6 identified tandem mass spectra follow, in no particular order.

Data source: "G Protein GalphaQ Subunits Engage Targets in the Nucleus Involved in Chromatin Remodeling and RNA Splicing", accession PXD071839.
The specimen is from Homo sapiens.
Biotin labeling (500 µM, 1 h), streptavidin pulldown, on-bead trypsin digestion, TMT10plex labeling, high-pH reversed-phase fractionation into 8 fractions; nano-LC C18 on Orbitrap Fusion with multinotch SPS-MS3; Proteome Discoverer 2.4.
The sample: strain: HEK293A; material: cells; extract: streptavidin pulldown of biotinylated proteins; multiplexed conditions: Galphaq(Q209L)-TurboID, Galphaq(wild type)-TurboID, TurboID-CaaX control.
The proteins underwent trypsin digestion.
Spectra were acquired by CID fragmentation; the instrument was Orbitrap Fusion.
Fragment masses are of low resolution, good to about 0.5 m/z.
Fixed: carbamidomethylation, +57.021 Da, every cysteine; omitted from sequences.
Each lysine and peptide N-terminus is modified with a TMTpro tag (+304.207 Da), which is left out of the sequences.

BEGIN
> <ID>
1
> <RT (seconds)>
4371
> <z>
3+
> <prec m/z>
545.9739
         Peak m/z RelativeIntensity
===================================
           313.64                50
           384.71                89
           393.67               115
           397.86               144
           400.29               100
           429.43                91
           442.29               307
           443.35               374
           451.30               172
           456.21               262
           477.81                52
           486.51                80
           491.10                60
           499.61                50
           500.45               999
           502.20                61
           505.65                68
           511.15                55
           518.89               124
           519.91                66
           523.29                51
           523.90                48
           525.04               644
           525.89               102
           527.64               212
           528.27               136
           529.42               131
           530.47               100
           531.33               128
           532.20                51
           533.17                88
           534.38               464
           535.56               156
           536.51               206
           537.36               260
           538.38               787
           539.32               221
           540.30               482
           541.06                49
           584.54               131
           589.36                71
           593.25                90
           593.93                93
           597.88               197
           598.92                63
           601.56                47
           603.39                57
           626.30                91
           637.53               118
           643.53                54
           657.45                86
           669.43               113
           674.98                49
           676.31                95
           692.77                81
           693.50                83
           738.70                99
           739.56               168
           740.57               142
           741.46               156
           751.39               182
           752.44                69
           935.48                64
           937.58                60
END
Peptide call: HPSCVNVSK, probability 0.99
Chemical formula: C58[13C]14H120N16[15N]4O20S | Error: -3.7 ppm | From protein: Cell surface hyaluronidase CEMIP2 (CEMIP2, Q9UHN6) | Residues: 975-983 | Observed mass: 1634.900 Da
Ion assignments:
- y1+ +K, 451.30
- y2+ +S, 538.38
- y3+ +V, 637.53
- y4+ +N, 751.39
- y8++, 597.88
- b1+ +H, 442.29
- b3+ +PS, 626.30
- b3++, 313.64
- b4++ +C, 393.67
- b5++ +V, 443.35
- b6++ +N, 500.45
- b8++ +VS, 593.25
- b4-H2O++, 384.71
- parent-H2O+++, 540.30
- y4+ isotope, 752.44

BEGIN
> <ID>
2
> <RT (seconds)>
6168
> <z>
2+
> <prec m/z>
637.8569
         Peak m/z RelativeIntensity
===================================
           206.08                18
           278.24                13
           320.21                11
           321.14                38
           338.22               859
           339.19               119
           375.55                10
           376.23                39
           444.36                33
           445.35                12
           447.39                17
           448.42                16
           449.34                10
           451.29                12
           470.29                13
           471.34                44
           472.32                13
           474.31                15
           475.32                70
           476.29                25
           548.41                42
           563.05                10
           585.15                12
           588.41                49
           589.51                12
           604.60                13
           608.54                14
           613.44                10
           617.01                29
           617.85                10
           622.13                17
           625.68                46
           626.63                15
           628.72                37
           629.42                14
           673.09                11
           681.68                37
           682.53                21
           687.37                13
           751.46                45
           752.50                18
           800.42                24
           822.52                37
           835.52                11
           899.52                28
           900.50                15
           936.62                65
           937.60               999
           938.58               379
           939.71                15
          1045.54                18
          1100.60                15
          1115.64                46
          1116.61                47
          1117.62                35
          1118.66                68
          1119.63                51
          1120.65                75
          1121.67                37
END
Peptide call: AVLYADYR, probability 0.99
Chemical formula: C53[13C]7H92N12[15N]2O16 | Error: +0.1 ppm | From protein: Kin of IRRE-like protein 1 (KIRREL1, Q96J84) | Residues: 619-626 | Observed mass: 1273.699 Da
Ion assignments:
- y2+ +YR, 338.22
- y6+, 800.42
- y7+ +V, 899.52
- b1+ +A, 376.23
- b2+ +V, 475.32
- b3+ +L, 588.41
- b4+ +Y, 751.46
- b5+ +A, 822.52
- b6+ +D, 937.60
- y2-NH3+, 321.14
- b2+ isotope, 476.29
- b3+ isotope, 589.51
- b4+ isotope, 752.50
- y7+ isotope, 900.50
- b6+ isotope, 938.58

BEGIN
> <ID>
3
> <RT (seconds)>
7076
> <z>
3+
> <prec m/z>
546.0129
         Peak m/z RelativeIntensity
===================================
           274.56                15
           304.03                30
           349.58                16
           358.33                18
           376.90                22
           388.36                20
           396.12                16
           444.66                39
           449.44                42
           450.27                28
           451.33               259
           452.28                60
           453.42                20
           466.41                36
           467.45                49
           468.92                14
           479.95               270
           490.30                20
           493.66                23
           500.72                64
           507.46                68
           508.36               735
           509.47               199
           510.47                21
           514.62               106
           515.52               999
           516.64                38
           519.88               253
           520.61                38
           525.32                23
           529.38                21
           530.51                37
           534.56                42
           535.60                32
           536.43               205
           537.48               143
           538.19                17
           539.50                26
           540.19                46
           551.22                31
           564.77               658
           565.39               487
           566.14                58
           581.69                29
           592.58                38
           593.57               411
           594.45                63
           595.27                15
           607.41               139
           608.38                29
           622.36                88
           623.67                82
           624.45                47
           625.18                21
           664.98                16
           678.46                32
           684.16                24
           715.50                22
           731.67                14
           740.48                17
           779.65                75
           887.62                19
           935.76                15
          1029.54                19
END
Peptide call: VLVVGDAAVGK, probability 0.99
Chemical formula: C62[13C]14H132N14[15N]4O20 | Error: -2.9 ppm | From protein: Ras-related protein Rab-7L1 (RAB29, O14966) | Residues: 10-20 | Observed mass: 1635.017 Da
Ion assignments:
- y1+ +K, 451.33
- y2+ +G, 508.36
- y3+ +V, 607.41
- y4+ +A, 678.46
- b4+, 715.50
- b6+ +GD, 887.62
- b7++ +A, 479.95
- b8++ +A, 515.52
- b9++ +V, 564.77
- b10++ +G, 593.57
- y2-H2O+, 490.30
- y1+ isotope, 452.28
- y2+ isotope, 509.47
- y3+ isotope, 608.38

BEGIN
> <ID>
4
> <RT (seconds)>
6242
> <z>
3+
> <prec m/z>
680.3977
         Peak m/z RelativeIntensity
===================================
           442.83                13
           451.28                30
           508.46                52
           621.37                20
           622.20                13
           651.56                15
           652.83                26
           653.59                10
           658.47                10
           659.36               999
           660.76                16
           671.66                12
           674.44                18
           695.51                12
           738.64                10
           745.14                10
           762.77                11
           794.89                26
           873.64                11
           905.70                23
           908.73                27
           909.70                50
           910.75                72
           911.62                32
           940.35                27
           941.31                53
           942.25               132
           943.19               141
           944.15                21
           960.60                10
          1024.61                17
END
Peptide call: FKMPEM[Oxidation]SIK, probability 0.90
Chemical formula: C74[13C]21H158N14[15N]6O23S2 | Error: -3.1 ppm | From protein: Neuroblast differentiation-associated protein AHNAK (AHNAK, Q09666) | Observed mass: 2038.171 Da
Ion assignments:
- y1+ +K, 451.28
- b3++ +FKM, 508.46

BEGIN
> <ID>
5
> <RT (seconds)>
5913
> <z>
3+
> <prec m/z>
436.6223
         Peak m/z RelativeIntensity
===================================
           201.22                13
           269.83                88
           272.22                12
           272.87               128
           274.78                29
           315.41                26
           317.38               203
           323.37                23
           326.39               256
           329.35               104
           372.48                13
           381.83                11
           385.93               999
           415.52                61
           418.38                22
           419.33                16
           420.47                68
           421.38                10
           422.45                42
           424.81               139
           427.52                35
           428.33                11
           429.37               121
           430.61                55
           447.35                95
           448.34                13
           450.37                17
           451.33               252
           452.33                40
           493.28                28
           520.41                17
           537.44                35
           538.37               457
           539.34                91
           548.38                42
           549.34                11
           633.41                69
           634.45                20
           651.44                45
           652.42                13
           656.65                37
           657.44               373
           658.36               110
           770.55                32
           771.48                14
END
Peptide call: AAPILSK, probability 0.95
Chemical formula: C48[13C]14H108N10[15N]4O15 | Error: -1.4 ppm | From protein: Ankyrin-3 (ANK3, Q12955) | Residues: 324-330 | Observed mass: 1306.845 Da
Ion assignments:
- y1+ +K, 451.33
- y2+ +S, 538.37
- y2++, 269.83
- y3+ +L, 651.44
- y3++, 326.39
- b2+ +AA, 447.35
- b3++ +P, 272.87
- b4+ +I, 657.44
- b4++, 329.35
- b5+ +L, 770.55
- b5++, 385.93
- y3-H2O+, 633.41
- b6-H2O++, 420.47
- b6++ or b2-H2O+, 429.37
- b2+ isotope, 448.34
- y1+ isotope, 452.33
- y2+ isotope, 539.34
- y3+ isotope, 652.42
- b4+ isotope, 658.36
- b5+ isotope, 771.48

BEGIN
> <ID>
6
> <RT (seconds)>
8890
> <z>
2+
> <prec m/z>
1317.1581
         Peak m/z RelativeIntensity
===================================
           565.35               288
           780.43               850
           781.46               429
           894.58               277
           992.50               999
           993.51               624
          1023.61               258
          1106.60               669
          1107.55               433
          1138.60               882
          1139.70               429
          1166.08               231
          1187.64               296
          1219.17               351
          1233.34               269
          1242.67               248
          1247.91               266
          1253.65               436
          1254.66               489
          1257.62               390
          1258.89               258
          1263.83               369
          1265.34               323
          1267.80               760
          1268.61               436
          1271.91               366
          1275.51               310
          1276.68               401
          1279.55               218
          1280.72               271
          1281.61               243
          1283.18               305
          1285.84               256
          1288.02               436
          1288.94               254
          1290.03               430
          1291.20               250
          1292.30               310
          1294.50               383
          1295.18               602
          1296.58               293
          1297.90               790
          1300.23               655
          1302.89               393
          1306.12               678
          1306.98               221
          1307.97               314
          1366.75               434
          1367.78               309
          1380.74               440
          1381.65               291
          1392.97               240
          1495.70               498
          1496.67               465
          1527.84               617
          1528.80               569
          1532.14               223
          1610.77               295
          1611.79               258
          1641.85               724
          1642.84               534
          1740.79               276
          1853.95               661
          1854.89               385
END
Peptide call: FLSEIEDELFNPDYVEVDR, probability 0.99
Chemical formula: C113[13C]7H178N24[15N]2O40 | Error: +5.6 ppm | From protein: Chromodomain-helicase-DNA-binding protein 7 (CHD7, Q9P2D1) | Residues: 868-886 | Observed mass: 2632.302 Da
Ion assignments:
- y6+, 780.43
- y8+ +PD, 992.50
- y9+ +N, 1106.60
- y10+ +F, 1253.65
- y11+ +L, 1366.75
- y12+ +E, 1495.70
- y13+ +D, 1610.77
- b2+ +FL, 565.35
- b5+ +SEI, 894.58
- b6+ +E, 1023.61
- b7+ +D, 1138.60
- b8+ +E, 1267.80
- b9+ +L, 1380.74
- b10+ +F, 1527.84
- b11+ +N, 1641.85
- b13+ +PD, 1853.95
- parent-H2O++, 1307.97
- y8+ isotope, 993.51
- y9+ isotope, 1107.55
- b7+ isotope, 1139.70
- b8+ isotope, 1268.61
- y11+ isotope, 1367.78
- b9+ isotope, 1381.65
- y12+ isotope, 1496.67
- b10+ isotope, 1528.80
- y13+ isotope, 1611.79
- b11+ isotope, 1642.84
- b13+ isotope, 1854.89